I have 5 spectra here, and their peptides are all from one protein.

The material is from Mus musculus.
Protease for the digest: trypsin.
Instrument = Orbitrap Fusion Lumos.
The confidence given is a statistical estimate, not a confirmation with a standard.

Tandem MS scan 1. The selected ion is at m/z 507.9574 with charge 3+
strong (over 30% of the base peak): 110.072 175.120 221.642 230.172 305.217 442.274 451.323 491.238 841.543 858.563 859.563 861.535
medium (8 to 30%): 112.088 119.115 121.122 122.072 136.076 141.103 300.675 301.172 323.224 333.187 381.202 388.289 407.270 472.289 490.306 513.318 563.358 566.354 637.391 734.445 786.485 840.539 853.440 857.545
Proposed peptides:
1. (tmtpro)-HASTSPADK(tmtpro) (confidence 99%)
Annotation:
110.072,H immonium
221.642,b1²⁺
300.675,b3²⁺
305.217,tag ion
442.274,b1
451.323,y1
513.318,b2
566.354,y2
637.391,y3
734.445,y4

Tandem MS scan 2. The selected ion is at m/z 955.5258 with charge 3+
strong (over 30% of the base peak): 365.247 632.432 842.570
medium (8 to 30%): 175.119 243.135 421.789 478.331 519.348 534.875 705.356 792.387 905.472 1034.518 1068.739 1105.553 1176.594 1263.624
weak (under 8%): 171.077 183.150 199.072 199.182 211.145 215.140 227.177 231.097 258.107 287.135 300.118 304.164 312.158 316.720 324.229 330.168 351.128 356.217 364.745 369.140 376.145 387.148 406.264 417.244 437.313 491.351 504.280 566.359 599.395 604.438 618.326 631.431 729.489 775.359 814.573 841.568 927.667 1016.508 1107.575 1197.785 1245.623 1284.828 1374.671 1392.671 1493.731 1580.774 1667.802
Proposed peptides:
1. (tmtpro)-TLLPLLLESSTESAAEISSNSLER (confidence 99%)
Annotation:
175.119,y1
183.150,int. LP-CO
199.182,int. LL-CO
211.145,int. LP
215.140,int. LE-CO
227.177,int. LL
231.097,int. TE
243.135,int. LE
287.135,y2-NH3
304.164,y2
312.158,int. LES-H2O
324.229,int. LLP
330.168,int. LES
356.217,int. LLE
376.145,int. SSNS
406.264,b1
417.244,y3
437.313,int. LLPL
491.351,a2
504.280,y4
519.348,b2
566.359,int. PLLLE
604.438,a3
618.326,y5
632.432,b3
705.356,y6
729.489,b4
775.359,y7-NH3
792.387,y7
814.573,a5
842.570,b5
905.472,y8
1016.508,y9-H2O
1034.518,y9
1068.739,b7
1105.553,y10
1176.594,y11
1197.785,b8
1245.623,y12-H2O
1263.624,y12
1284.828,b9
1374.671,y13-H2O
1392.671,y13
1493.731,y14
1667.802,y16

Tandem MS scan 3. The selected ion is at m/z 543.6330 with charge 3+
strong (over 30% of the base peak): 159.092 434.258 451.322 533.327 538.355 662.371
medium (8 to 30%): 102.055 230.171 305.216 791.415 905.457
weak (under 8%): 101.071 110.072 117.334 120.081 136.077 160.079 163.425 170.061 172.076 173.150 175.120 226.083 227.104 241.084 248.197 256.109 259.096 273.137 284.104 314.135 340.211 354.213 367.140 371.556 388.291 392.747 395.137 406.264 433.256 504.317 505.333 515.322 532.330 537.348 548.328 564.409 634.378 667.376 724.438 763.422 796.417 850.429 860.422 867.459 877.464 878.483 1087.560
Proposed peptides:
1. (tmtpro)-EVEENWSK(tmtpro) (confidence 99%)
Annotation:
102.055,E immonium
159.092,W immonium
241.084,int. EE-H2O
259.096,int. EE
305.216,tag ion
406.264,a1
434.258,b1
451.322,y1
505.333,a2
515.322,b2-H2O
533.327,b2
538.355,y2
634.378,a3
662.371,b3
724.438,y3
763.422,a4
791.415,b4
877.464,a5
905.457,b5

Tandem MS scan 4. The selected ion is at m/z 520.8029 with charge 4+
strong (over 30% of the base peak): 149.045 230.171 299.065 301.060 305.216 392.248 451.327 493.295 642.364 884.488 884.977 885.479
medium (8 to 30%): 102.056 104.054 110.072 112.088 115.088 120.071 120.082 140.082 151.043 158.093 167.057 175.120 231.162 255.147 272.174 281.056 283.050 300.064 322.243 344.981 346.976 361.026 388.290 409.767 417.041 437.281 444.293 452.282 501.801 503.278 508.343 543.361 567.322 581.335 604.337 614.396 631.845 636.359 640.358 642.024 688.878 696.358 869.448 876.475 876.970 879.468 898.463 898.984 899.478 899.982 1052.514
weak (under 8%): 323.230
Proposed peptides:
1. (tmtpro)-RVALEEMENK(tmtpro)PR (confidence 99%)
Annotation:
102.056,E immonium
104.054,M immonium
112.088,R-NH3 immonium
158.093,y1-NH3
175.120,y1
231.162,b1²⁺
255.147,y2-NH3
272.174,y2
305.216,tag ion
409.767,y4²⁺
437.281,b5²⁺
493.295,b6-NH3²⁺
501.801,b6²⁺
543.361,b2-NH3
567.322,b7²⁺
604.337,y7²⁺
614.396,b3-NH3
631.845,b8²⁺
688.878,b9²⁺

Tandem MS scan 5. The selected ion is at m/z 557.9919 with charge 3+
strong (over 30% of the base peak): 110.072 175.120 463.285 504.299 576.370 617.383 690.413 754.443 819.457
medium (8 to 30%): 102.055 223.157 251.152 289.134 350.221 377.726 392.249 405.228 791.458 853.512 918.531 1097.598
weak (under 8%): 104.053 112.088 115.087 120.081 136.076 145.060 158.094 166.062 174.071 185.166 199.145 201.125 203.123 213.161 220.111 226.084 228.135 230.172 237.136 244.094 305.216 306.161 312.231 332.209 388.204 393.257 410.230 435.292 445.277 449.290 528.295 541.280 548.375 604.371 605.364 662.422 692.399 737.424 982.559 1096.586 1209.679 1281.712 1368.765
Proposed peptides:
1. (tmtpro)-SALNEVHLVVMR (confidence 99%)
Annotation:
102.055,E immonium
104.053,M immonium
110.072,H immonium
112.088,R-NH3 immonium
158.094,y1-NH3
175.120,y1
185.166,int. LV-CO
199.145,int. VV
213.161,int. LV
223.157,int. HL-CO
226.084,int. NE-H2O
228.135,int. LN
237.136,int. VH
244.094,int. NE
251.152,int. HL
289.134,y2-NH3
305.216,tag ion
306.161,y2
312.231,int. LVV
350.221,int. VHL
377.726,y6²⁺
388.204,y3-NH3
392.249,b1
405.228,y3
435.292,a2
445.277,b2-H2O
449.290,int. VHLV
463.285,b2
504.299,y4
528.295,b7²⁺
548.375,a3
576.370,b3
617.383,y5
662.422,a4
690.413,b4
754.443,y6
791.458,a5
819.457,b5
853.512,y7
918.531,b6
982.559,y8
1209.679,y10

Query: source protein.
E3 ubiquitin-protein ligase UBR4 (Ubr4, A2AN08).